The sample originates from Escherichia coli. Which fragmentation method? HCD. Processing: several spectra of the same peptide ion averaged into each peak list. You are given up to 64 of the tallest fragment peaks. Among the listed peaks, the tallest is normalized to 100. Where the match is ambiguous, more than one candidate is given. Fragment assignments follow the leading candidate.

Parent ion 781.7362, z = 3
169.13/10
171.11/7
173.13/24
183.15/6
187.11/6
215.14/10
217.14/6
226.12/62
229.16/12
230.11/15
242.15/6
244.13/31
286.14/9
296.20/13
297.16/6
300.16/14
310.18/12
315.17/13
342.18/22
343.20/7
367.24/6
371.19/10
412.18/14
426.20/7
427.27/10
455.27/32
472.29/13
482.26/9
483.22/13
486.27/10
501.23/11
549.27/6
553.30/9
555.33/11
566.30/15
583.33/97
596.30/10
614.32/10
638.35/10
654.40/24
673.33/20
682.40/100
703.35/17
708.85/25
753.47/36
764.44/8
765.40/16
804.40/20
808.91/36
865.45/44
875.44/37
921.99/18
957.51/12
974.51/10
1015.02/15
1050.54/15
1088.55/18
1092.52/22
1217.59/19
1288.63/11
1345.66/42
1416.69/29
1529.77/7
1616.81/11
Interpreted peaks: y2 (310.18) | y4 (566.30) | y5 (703.35) | y6 (804.40) | y7 (875.44) | y8 (974.51) | y9 (1088.55) | y10 (1217.59) | y11 (1288.63) | y12 (1345.66) | y12²⁺ (673.33) | y13 (1416.69) | y13²⁺ (708.85) | y14 (1529.77) | y14²⁺ (765.40) | y15 (1616.81) | y15²⁺ (808.91) | y16²⁺ (865.45) | y17²⁺ (921.99) | y18²⁺ (957.51) | y19²⁺ (1015.02) | y20²⁺ (1050.54) | b3 (244.13) | b4 (315.17) | b6 (501.23) | b7 (614.32) | y4-NH3 (549.27) | b3-H2O (226.12) | b4-H2O (297.16) | b5-H2O (412.18) | b6-H2O (483.22) | b7-H2O (596.30) | int. VA (171.11) | int. SV (187.11) | int. LAG (242.15) | int. VAD (286.14) | int. DAI (300.16) | int. ADAI (371.19)
Proposed peptides:
1. GSVADAILSLAGAENVATHQQYK (prob. 0.99)
Chemical formula: C101H163N29O35; Calculated mass: 2342.1866 Da; Intensity explained: 56%